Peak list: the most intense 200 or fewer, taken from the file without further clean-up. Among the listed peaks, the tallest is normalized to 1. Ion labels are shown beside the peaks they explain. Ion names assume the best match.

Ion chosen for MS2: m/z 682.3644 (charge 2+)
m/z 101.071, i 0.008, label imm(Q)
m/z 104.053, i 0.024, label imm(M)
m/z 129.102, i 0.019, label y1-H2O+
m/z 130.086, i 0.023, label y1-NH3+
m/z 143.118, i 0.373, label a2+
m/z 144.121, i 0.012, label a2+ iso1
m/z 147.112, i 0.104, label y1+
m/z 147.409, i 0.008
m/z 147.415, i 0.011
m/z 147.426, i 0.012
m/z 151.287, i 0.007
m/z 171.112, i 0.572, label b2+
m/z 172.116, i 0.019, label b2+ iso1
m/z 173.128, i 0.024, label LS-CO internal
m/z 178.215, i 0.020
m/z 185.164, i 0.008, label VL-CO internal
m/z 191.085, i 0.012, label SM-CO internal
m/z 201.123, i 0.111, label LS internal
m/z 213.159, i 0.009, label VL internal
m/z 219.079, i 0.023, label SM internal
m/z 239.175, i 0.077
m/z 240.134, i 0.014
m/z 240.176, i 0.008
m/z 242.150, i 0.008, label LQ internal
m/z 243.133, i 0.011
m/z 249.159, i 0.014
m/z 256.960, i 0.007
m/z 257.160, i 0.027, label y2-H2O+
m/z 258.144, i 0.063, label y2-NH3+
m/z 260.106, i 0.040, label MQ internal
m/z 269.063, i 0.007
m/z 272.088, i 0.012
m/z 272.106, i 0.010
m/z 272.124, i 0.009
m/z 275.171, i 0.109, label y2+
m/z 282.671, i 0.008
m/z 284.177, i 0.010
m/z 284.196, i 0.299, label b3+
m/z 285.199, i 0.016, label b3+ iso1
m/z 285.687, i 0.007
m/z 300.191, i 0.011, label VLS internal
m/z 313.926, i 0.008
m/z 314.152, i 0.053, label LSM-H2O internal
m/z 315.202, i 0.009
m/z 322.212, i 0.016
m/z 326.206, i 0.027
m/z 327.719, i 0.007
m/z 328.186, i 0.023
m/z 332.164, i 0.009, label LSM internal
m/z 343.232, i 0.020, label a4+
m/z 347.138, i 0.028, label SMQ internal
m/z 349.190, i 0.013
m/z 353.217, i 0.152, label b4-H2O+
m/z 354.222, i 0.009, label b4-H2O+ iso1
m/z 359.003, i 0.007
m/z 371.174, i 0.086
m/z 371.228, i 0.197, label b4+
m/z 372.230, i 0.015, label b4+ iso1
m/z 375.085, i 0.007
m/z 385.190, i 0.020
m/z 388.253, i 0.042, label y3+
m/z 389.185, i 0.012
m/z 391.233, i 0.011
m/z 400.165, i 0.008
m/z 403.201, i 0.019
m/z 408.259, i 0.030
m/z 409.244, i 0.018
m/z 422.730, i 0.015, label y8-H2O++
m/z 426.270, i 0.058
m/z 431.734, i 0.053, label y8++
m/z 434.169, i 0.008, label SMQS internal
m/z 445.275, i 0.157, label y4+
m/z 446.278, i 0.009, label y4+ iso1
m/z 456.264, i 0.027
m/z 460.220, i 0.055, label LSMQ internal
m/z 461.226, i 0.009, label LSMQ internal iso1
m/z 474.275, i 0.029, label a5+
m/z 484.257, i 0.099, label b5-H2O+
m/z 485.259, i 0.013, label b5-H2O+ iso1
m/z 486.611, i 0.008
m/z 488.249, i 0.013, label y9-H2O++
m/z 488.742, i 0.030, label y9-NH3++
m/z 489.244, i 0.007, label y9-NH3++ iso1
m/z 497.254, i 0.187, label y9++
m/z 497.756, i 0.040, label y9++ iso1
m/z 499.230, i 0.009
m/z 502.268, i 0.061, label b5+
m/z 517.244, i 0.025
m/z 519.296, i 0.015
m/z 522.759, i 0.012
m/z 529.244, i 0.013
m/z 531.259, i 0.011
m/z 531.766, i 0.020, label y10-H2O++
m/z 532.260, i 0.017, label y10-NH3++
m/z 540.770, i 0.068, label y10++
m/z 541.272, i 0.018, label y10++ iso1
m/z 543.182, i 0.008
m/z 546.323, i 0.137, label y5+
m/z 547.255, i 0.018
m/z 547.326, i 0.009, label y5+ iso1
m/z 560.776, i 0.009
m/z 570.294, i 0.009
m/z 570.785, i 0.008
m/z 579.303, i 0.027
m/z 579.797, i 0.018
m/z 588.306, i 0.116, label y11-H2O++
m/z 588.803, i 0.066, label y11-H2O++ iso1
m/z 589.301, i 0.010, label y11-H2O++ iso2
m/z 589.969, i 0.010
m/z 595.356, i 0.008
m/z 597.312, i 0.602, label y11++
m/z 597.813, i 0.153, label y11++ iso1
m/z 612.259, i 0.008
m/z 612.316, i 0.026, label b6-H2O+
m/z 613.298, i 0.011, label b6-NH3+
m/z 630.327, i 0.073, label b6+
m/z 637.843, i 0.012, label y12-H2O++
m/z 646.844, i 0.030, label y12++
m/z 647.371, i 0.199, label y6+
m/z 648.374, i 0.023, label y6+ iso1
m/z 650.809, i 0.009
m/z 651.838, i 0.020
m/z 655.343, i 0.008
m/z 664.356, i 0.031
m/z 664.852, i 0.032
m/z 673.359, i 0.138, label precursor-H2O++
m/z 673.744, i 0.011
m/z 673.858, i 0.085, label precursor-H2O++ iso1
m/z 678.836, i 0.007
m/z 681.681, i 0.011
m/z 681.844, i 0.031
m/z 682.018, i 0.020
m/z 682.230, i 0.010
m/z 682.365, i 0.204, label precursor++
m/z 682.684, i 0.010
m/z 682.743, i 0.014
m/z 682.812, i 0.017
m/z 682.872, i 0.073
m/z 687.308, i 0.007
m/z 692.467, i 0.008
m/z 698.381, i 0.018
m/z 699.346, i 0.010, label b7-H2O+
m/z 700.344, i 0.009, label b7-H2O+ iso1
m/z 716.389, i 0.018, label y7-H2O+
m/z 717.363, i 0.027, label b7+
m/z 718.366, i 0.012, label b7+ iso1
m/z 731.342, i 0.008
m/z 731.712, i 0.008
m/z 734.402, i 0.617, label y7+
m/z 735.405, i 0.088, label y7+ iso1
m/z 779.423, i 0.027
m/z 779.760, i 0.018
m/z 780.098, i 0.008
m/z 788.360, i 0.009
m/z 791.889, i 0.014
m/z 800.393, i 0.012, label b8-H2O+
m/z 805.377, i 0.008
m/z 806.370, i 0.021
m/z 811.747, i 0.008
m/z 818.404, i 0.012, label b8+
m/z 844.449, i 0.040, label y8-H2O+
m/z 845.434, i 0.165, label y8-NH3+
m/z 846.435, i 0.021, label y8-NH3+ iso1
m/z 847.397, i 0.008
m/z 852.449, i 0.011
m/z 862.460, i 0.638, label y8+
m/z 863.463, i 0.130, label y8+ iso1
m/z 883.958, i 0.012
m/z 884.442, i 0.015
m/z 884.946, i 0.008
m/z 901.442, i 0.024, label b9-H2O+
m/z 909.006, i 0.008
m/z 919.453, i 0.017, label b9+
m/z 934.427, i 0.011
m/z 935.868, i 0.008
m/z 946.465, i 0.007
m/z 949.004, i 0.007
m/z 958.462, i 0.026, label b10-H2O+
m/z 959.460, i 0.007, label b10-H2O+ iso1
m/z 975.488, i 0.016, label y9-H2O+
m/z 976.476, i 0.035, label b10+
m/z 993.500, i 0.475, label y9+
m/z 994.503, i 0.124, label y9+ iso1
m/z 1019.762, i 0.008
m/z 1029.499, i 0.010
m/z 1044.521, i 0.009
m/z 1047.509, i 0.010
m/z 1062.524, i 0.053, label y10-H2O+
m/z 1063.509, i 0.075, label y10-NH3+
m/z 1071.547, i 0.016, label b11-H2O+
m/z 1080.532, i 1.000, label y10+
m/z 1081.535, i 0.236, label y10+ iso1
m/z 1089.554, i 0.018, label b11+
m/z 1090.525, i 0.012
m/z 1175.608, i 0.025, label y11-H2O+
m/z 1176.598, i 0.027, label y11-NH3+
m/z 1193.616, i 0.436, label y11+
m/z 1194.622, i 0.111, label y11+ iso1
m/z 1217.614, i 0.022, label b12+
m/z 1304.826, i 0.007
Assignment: AVLSMQSTTGLQK
ID confidence: 0.99
Modified residues: none; Chemical formula: C57H102N16O20S; Monoisotopic mass: 1362.7177 Da; Mass error: -2.5 ppm; Matched intensity: 87%; Order not shown by the fragments: none

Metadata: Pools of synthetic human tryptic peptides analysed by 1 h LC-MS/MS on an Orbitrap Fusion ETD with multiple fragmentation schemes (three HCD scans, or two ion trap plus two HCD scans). Recorded for this sample: run type: standard. Dissociation method: HCD. These are synthetic peptides, not a digest.